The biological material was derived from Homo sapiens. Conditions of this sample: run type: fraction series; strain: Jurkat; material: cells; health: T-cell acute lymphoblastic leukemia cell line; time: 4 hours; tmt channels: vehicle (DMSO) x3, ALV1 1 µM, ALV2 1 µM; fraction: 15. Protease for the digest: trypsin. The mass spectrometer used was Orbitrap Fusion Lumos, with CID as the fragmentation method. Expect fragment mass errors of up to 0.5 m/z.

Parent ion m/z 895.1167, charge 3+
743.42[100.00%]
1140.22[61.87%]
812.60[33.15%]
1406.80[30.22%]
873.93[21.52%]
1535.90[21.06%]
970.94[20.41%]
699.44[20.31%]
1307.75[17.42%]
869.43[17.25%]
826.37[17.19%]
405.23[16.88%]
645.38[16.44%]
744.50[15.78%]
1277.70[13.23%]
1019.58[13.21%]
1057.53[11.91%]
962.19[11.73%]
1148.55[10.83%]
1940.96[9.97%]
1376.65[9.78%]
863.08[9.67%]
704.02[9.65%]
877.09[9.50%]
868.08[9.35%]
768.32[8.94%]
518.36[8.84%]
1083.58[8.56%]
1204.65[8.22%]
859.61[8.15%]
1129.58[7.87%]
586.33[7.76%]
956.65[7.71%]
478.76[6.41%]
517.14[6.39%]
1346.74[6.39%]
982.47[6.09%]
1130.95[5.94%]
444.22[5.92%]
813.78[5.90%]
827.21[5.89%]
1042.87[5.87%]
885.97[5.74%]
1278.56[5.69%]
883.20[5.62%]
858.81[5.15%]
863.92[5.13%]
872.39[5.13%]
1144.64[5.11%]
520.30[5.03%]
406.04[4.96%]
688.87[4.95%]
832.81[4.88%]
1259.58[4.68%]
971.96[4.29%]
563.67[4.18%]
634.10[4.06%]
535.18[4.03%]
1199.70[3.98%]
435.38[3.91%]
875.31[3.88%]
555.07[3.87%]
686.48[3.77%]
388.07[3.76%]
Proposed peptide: [TMT6plex]-ENLLIGSTSYVEEEM[Oxidation]PQIETR
Confidence: very high, 99%
Modified residues: a TMT 6/10/11-plex tag on the N-terminus and oxidation on M15
Elemental formula: C112[13C]4H188N27[15N]O42S
Calculated monoisotopic mass: 2682.3261 Da
Precursor error: +0.8 ppm
Share of listed intensity explained: 74%
Bond coverage: 14 of 20
Organism: Homo sapiens
Fragment ions:
405.23,y3
406.04,y3 13C
478.76,b7^2+
518.36,y4
586.33,b3
645.38,b10-18^2+
688.87,y11^2+
699.44,b4
704.02,b11^2+
743.42,y6
744.50,y6 13C
768.32,b12^2+
812.60,b5
813.78,b5 13C
869.43,b6
872.39,y7-18
956.65,b7
962.19,b15-18^2+
970.94,b15^2+
1019.58,y8 or b16^2+
1057.53,b8
1083.58,b17^2+
1140.22,b18^2+
1144.64,b9
1148.55,y9
1204.65,b19^2+
1259.58,y10-18
1277.70,y10
1278.56,y10 13C
1307.75,b10
1376.65,y11
1406.80,b11
1535.90,b12
1940.96,b15